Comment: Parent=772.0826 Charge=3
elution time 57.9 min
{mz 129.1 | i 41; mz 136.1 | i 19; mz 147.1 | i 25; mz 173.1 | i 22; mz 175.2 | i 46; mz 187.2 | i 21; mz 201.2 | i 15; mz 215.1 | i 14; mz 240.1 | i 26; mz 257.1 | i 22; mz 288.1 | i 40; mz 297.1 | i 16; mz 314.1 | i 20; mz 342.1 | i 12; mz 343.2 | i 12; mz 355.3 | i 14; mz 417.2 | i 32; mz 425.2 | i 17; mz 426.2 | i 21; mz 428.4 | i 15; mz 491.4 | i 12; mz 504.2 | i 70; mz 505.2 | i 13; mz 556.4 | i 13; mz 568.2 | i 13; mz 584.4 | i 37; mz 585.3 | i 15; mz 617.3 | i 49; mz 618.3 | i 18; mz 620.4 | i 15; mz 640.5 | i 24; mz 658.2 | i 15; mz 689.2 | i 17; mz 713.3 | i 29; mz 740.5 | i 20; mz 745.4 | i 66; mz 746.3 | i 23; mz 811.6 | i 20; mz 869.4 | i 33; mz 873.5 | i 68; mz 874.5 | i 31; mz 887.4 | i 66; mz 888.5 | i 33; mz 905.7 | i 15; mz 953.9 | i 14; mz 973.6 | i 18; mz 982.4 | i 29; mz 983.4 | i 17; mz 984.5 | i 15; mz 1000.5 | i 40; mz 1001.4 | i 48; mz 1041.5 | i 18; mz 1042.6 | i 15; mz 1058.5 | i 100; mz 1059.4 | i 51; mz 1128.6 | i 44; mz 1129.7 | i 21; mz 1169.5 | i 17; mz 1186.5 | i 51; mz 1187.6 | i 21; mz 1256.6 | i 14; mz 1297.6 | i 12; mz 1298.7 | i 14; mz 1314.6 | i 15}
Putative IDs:
  KTLAGLESSIQQGQQQLSELR [about even]
  KTIAGLESSIQQGQQQLSELR [about even]
Fragment matches, assuming the first:
| m/z | ion |
|---|---|
| 1058.5 | y9 |
| 504.2 | y4 |
| 873.5 | y7 |
| 745.4 | y6 |
| 887.4 | b9 |
| 1059.4 | y9 isotope |
| 1186.5 | y10 |
| 617.3 | y5 |
| 1001.4 | y8 |
| 175.2 | y1 |
| 1128.6 | b11 |
| 288.1 | y2 |
| 1000.5 | b10 |
| 584.4 | b6 |
| 869.4 | b9-H2O |
| 888.5 | b9 isotope |
| 417.2 | y3 |
| 874.5 | y7 isotope |
| 713.3 | b7 |
| 746.3 | y6 isotope |
| 1187.6 | y10 isotope |
| 1129.7 | b11 isotope |
| 618.3 | y5 isotope |
| 1041.5 | y9-NH3 |
| 1169.5 | y10-NH3 |
| 658.2 | y11 2+ |
| 585.3 | b6 isotope |
| 1314.6 | y11 |
| 1256.6 | b12 |
| 505.2 | y4 isotope |
| 1297.6 | y11-NH3 |
| 343.2 | b3 |

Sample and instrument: The digestion used trypsin. These are HCD spectra acquired on Orbitrap Fusion. Fragment m/z values are accurate only to about 0.5.